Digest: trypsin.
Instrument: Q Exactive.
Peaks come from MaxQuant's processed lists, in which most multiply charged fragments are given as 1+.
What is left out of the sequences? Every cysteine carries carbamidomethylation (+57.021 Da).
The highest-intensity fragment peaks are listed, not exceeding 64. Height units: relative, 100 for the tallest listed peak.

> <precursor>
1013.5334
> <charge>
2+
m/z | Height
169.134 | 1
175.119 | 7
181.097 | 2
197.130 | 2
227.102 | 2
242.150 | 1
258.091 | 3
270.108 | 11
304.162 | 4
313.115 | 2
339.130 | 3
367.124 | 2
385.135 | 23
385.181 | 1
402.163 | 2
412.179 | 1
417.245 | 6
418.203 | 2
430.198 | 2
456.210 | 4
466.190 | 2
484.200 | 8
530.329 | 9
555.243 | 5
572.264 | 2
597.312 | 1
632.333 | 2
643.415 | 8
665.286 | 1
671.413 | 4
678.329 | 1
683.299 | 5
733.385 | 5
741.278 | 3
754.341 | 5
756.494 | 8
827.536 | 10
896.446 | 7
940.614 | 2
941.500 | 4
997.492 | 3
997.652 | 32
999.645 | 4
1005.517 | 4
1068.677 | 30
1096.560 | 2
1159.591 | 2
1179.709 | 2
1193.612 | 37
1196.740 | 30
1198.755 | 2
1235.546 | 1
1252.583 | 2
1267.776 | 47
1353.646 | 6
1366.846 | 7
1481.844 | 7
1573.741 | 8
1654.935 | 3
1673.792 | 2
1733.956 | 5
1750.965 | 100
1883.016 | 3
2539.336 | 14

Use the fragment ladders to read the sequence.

Given a precursor m/z of 1013.5334 and a charge of 2+, the neutral mass equals 2025.052 Da.

The y ions, taken from the C-terminus, build up from water plus a proton (19.018):
y1 175.119: +156.101 = R
y2 304.162: +129.043 = E
y3 417.245: +113.083 = L/I
y4 530.329: +113.084 = L/I
y5 643.415: +113.086 = L/I
y6 756.494: +113.079 = L/I
y7 827.536: +71.042 = A
y8 940.614: +113.078 = L/I
y9 997.652: +57.038 = G
y10 1068.677: +71.025 = A
y11 1196.740: +128.063 = Q
y12 1267.776: +71.036 = A
y13 1366.846: +99.070 = V
y 1750.965: +384.119 = residues not identified by this step
Final y -> MH+: 275.09 = perhaps M(+15.99) + Q (order unknown)

These steps get as far as <gap 275.09><gap 384.119>VAQAGLALLLLER, leaving the gaps open. Mass does not tell L from I, so L stands for either.

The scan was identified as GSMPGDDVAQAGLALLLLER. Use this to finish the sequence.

275.09 Da is GSM, whose residues add up to 275.094.
384.119 Da is PGDD, whose residues add up to 384.128.
The peptide's calculated mass is 2025.056 Da.

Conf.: 0.99
Ions assigned:
175.119 y1
304.162 y2
417.245 y3
530.329 y4
643.415 y5
756.494 y6
827.536 y7
940.614 y8
997.652 y9
1068.677 y10
1196.740 y11
1267.776 y12
1366.846 y13
1481.844 y14
1750.965 y17
941.500 y18++
1179.709 y11-NH3
1733.956 y17-NH3
258.091 b3-H2O
741.278 b8-H2O
1252.583 b14-H2O
242.150 AGL internal
270.108 PGD internal
385.135 PGDD internal
484.200 PGDDV internal
555.243 PGDDVA internal